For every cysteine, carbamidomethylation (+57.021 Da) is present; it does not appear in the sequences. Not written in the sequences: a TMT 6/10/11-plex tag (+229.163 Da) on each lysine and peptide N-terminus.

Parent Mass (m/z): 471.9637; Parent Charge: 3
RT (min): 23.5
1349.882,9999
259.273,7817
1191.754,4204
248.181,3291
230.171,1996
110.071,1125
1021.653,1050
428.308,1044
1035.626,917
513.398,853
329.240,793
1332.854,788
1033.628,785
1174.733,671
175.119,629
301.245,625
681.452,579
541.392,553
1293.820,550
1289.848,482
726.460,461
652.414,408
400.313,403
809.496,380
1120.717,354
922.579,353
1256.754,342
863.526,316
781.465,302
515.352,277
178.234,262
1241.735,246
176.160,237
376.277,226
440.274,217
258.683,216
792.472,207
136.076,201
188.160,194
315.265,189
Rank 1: VVIM(+15.99)GHKR
Estimated probability: 0.99
Next best: none in contention
Elemental formula: C57[13C]8H114N16[15N]2O14S
Calculated monoisotopic mass: 1412.8692 Da
Bond coverage: 5 of 7
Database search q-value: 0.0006
Source protein: Uncharacterized ABC transporter ATP-binding protein YkpA (ykpA, O31716)
Precursor neutral mass: 1412.869 Da
Stretches of unproven order: G5-K7
Assigned peaks: 175.119 (y1); 726.460 (y4); 329.240 (b1); 428.308 (b2); 541.392 (b3); 515.352 (y2-NH3); 652.414 (y3-NH3); 809.496 (y5-CH4SO); 922.579 (y6-CH4SO); 1021.653 (y7-CH4SO); 681.452 (b5-CH4SO); 301.245 (a1); 400.313 (a2); 513.398 (a3); 110.071 (immonium H); 230.171 (whole tag)

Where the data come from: Taxonomy: Bacillus subtilis PY79. Recorded for this sample: strain: PY79; material: mature spores; extract: high pH reversed-phase peptide fraction; fraction: 8. Digested with trypsin. Instrument: Orbitrap Fusion.